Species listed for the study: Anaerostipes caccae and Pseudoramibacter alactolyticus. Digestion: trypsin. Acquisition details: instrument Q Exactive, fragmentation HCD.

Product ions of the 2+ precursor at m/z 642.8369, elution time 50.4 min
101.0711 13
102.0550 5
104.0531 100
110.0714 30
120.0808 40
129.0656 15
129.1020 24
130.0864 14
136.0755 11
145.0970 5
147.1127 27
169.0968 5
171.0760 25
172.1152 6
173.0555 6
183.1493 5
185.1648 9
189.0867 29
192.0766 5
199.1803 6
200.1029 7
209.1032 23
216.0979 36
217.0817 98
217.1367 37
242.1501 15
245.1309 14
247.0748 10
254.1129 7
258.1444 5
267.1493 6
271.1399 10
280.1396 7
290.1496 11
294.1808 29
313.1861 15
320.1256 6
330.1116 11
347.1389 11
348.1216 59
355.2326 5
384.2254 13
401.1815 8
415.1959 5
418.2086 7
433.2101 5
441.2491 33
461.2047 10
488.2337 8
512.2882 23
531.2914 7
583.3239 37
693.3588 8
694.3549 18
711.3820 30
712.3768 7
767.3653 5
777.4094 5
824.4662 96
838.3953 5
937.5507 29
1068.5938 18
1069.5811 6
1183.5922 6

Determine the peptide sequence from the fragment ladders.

For precursor m/z 642.8369 and charge 2+: neutral mass 1283.659 Da.

The y ladder begins at 19.018 (water plus a proton) and is read from the C-terminus:
y1 147.1127: +128.0949 = K
y2 294.1808: +147.0681 = F
y3 441.2491: +147.0683 = F
y4 512.2882: +71.0391 = A
y5 583.3239: +71.0357 = A
y6 711.3820: +128.0581 = Q
y7 824.4662: +113.0842 = L/I
y8 937.5507: +113.0845 = L/I
y9 1068.5938: +131.0431 = M
Subtracting the last y ion from MH+: 216.07 = a gap, perhaps D + T, or E + S

Start at 1.007 (a proton) and follow the b series from the N-terminus:
b2 217.0817: +216.0744 = a gap, perhaps D + T, or E + S
b3 348.1216: +131.0399 = M
b4 461.2047: +113.0831 = L/I

These steps get as far as <216.0744>MLLQAAFFK, leaving the gaps open. L = Leu or Ile.

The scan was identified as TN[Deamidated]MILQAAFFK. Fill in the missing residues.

216.0744 = TN[Deamidated] (calculated 216.075)
Peptide mass: 1283.658 Da (calculated).

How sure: very high
Ion assignments: y1 = 147.1127, y2 = 294.1808, y3 = 441.2491, y4 = 512.2882, y5 = 583.3239, y6 = 711.3820, y7 = 824.4662, y8 = 937.5507, y9 = 1068.5938, b2 = 217.0817, b3 = 348.1216, b4 = 461.2047, y1-18 = 129.1020, y1-17 = 130.0864, y6-17 = 694.3549, b3-18 = 330.1116, a2 = 189.0867, a3 = 320.1256, a4 = 433.2101, QA internal = 200.1029, MI-28 internal = 217.1367, LQ internal = 242.1501, MI internal = 245.1309, N[Deamidated]M internal = 247.0748, QAA internal = 271.1399, AAF internal = 290.1496, LQA internal = 313.1861, ILQ internal = 355.2326, LQAA internal = 384.2254, QAAF internal = 418.2086, immonium Q = 101.0711, immonium M = 104.0531, immonium F = 120.0808